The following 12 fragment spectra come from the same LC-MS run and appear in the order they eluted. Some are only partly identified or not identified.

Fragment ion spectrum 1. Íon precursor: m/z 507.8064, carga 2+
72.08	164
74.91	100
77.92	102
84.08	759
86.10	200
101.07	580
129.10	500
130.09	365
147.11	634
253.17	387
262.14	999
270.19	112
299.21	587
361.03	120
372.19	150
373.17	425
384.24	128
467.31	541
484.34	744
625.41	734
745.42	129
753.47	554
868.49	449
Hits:
1) RQVLQKDK 45%
Annotated peaks: {"72.08": "Imm-V", "84.08": "Imm-K-NH3", "86.10": "Imm-L/I", "101.07": "Imm-Q", "129.10": "y1-H2O", "130.09": "y1-NH3", "147.11": "y1", "262.14": "y2", "372.19": "internal-QKD", "384.24": "b3", "753.47": "b6", "868.49": "b7"}

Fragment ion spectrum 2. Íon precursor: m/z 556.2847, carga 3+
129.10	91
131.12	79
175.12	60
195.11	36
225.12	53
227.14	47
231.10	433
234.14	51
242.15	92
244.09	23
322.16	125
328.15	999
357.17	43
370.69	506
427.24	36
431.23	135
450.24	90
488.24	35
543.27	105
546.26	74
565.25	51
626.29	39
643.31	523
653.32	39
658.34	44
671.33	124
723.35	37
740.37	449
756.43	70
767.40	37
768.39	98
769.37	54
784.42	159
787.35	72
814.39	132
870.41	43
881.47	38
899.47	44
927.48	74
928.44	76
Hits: no reliable match

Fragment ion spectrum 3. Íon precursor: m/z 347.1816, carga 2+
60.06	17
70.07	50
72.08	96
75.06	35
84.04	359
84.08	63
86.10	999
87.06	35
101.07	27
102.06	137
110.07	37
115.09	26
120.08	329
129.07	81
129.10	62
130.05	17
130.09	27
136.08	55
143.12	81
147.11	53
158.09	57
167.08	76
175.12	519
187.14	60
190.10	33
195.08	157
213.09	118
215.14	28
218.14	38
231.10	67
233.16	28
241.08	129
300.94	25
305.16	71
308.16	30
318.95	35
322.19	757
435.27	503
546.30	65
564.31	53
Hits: no confident match

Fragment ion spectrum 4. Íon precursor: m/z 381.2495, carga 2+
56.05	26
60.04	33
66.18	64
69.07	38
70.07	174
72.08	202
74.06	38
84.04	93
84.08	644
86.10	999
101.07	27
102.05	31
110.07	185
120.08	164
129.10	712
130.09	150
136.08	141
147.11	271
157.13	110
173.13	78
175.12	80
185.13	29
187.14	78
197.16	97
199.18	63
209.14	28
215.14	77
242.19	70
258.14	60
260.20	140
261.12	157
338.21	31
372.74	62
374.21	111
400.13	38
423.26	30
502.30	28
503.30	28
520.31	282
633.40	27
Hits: no peptide assigned

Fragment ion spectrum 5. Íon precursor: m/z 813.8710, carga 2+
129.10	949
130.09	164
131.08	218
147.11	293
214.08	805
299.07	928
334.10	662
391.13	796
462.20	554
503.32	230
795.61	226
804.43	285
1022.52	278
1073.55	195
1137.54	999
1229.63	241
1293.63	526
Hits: not identified

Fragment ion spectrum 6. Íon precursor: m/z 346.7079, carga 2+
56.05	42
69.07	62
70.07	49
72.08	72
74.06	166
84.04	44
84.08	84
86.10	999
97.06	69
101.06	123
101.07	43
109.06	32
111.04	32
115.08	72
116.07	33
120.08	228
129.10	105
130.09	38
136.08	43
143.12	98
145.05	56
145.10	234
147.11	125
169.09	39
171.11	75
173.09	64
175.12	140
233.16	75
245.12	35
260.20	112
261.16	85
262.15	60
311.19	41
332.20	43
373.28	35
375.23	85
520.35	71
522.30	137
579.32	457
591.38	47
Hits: no peptide assigned

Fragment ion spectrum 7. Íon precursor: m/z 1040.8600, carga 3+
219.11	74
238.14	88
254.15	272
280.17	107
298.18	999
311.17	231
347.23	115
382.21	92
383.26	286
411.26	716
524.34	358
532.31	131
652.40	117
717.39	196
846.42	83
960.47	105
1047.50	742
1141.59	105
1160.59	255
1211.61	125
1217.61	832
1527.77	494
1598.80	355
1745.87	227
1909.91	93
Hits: no confident match

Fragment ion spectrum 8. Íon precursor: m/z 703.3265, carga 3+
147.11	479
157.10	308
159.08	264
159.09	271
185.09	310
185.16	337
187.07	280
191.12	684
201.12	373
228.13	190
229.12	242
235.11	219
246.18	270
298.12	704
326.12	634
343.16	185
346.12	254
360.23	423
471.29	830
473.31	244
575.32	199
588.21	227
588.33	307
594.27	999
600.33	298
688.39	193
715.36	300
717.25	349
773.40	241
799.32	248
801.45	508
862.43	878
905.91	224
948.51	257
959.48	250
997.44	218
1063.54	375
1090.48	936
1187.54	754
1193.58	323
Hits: unknown

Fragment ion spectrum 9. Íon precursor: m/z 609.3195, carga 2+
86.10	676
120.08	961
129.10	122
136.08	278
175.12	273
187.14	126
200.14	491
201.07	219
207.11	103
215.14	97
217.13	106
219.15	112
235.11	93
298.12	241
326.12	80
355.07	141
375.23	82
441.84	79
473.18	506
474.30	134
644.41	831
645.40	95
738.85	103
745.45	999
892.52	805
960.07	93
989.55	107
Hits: not identified

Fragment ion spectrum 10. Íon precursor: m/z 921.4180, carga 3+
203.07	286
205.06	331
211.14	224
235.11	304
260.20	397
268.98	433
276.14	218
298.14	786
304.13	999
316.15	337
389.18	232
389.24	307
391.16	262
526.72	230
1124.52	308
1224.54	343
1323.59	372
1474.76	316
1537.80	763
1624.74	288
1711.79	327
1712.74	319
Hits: unknown

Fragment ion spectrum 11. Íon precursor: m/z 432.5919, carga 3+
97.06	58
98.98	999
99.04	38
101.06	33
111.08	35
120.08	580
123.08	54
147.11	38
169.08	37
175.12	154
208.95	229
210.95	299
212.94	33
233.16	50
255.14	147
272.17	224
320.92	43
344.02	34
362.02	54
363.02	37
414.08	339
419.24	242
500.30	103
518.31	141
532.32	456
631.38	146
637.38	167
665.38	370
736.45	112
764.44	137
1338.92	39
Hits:
1) RFITFVLFPR 99%
Calculated monoisotopic mass: 1294.7550 Da
Precursor mass error: -0.9 ppm
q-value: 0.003
Taxon: Saccharomyces cerevisiae
Stretches of unproven order: R1-T4
Annotated peaks: {"120.08": "Imm-F", "175.12": "y1", "255.14": "y2-NH3", "272.17": "y2", "419.24": "y3", "500.30": "b4-H2O", "518.31": "b4", "532.32": "y4", "631.38": "y5", "637.38": "a5", "665.38": "b5", "736.45": "a6", "764.44": "b6"}

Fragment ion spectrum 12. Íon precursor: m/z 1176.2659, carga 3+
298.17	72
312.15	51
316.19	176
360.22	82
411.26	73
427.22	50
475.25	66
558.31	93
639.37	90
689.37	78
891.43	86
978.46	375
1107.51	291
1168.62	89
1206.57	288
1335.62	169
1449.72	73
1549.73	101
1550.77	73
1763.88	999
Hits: no peptide assigned

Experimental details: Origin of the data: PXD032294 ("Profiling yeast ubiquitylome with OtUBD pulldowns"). The sample was taken from Saccharomyces cerevisiae. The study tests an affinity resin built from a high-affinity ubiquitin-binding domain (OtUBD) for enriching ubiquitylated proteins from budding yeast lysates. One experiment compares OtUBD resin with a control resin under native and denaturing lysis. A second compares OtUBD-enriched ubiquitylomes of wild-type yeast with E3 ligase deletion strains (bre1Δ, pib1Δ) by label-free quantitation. Yeast grown in YPD to mid-log phase and lysed by cryogrinding with NEM. Lysate was native or urea-denatured, then pulled down with OtUBD or control resin and eluted with glycine pH 2.5. Proteins were MMTS-alkylated, trypsin-digested and analysed by LC-MS/MS on a Q Exactive. Conditions of this sample: material: whole cell lysate, affinity pulldown eluate; medium: YPD; time: mid-exponential phase. Digestion of the proteins employed trypsin. Spectra from Q Exactive.